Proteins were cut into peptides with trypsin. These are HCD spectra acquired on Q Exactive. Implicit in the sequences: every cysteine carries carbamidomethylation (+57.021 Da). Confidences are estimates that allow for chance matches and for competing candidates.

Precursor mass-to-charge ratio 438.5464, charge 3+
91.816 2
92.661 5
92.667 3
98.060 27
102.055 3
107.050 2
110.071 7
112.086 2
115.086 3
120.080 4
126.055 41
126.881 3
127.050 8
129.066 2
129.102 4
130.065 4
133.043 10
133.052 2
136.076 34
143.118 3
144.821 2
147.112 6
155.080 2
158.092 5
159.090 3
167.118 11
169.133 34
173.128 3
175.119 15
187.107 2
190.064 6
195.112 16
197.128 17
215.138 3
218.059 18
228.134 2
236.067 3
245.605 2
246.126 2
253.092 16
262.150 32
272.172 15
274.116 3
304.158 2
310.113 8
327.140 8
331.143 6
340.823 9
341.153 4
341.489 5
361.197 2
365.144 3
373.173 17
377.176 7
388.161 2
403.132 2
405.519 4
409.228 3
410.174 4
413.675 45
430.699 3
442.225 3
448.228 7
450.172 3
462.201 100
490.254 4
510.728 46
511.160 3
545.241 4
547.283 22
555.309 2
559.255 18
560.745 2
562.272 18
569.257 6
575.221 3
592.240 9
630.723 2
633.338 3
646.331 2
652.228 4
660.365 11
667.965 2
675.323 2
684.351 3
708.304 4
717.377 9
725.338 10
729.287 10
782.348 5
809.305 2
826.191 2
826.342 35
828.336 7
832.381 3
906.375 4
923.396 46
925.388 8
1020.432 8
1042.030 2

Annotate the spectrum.
175.119: y1 +R, 272.172: y2 +P, 409.228: y3 +H, 569.257: y4 +C, 729.287: y5 +C, 826.342: y6 +P, 413.675: y6^2, 923.396: y7 +P, 462.201: y7^2, 510.728: y8^2 +P, 340.823: y8^3, 559.255: y9^2 +P, 373.173: y9^3, 197.128: b2 +VP, 158.092: y1-NH3, 906.375: y7-NH3, 169.133: a2, 167.118: internal PP-CO, 195.112: internal PP, 652.228: internal PPCCH, 110.071: immonium H, 112.086: immonium R-NH3, 133.043: immonium C(cam)

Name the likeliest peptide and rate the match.
VPPPPPCCHPR 0.99
Probably co-isolated: DHGQPGYNSWR (3+, m/z 439.53): 253.092: b2, 310.113: b3, 361.197: y2, 448.228: y3, 562.272: y4, 725.338: y5